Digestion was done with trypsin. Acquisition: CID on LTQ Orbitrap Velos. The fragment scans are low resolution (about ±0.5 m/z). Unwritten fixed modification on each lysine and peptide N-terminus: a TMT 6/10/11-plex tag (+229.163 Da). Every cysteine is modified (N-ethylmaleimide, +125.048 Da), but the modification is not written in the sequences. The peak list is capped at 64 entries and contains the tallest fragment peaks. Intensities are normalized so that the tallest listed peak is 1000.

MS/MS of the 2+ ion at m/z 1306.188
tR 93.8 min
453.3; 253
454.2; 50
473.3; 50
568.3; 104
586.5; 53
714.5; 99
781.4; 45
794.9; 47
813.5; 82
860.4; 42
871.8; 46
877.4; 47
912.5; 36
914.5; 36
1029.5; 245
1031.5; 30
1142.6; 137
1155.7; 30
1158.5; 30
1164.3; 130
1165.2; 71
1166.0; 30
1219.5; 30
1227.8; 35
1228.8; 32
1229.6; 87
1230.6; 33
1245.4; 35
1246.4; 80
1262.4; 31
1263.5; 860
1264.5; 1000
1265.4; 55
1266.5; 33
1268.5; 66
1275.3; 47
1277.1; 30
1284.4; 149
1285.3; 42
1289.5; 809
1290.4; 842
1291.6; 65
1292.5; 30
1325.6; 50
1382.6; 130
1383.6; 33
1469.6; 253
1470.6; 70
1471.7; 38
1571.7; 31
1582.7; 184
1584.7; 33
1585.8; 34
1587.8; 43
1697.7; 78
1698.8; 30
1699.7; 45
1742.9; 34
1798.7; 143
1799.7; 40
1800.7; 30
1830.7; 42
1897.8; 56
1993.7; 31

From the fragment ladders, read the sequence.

The precursor's neutral mass is 2610.361 Da, given m/z 1306.188 and charge 2+.

y ladder, starting at 19.018 for water plus a proton, read from the C-terminus:
y 781.4: +762.4 = a gap, left open
y 912.5: +131.1 = M
y 1268.5: +356.0 = a gap that fits C(+125.05) + Q (order open)
y 1382.6: +114.1 = maybe N, or G + G
y 1469.6: +87.0 = S
y 1582.7: +113.1 = L/I
y 1697.7: +115.0 = D
y 1798.7: +101.0 = T
y 1897.8: +99.1 = V
Last y ion to whole peptide (MH+): 713.6 = a gap, left open

b series, N-terminal residue first, counted from a proton (1.007):
b 473.3: +472.3 = a gap that fits D + Q, or E + N, or G + W, or R + S, after taking off the terminal +229.16 (order open)
b 586.5: +113.2 = L/I
b 714.5: +128.0 = Q
b 813.5: +99.0 = V
b 914.5: +101.0 = T
b 1029.5: +115.0 = D
b 1142.6: +113.1 = L/I
b 1229.6: +87.0 = S
b 1571.7: +342.1 = a gap that fits C(+125.05) + N, or R + W (order open)
b 1699.7: +128.0 = a gap that fits Q, or A + G (order open)
b 1830.7: +131.0 = M
b 1993.7: +163.0 = Y
Spacing between the final b ion and MH+ minus water: 599.7 = a gap, left open

The complement of y 1268.5 lies 227.8 from b 1571.7: C(+125.05)

What the steps support is [472.3]LQVTDLS[114.1]C[128.0]MY[599.7]; they leave the rest open. Leu and Ile weigh the same, so both are written L.

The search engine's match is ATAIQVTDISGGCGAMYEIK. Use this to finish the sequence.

(+229.16)-ATA weighs 472.285, for the gap of 472.3.
GG weighs 114.043, for the gap of 114.1.
GA weighs 128.059, for the gap of 128.0.
EIK(+229.16) weighs 599.385, for the gap of 599.7.
Total: 2610.344 Da calculated, 2610.361 Da from the precursor.

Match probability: 99%
Peaks accounted for:
473.3,b3
568.3,b4-H2O
586.5,b4
714.5,b5
781.4,y4
813.5,b6
912.5,y5
914.5,b7
1029.5,b8
1142.6,b9
1229.6,b10
1230.6,b10 iso1
1268.5,y8
1382.6,y10
1383.6,y10 iso1
1469.6,y11
1470.6,y11 iso1
1571.7,b13
1582.7,y12
1697.7,y13
1698.8,y13 iso1
1699.7,b15
1798.7,y14
1799.7,y14 iso1
1830.7,b16
1897.8,y15
1993.7,b17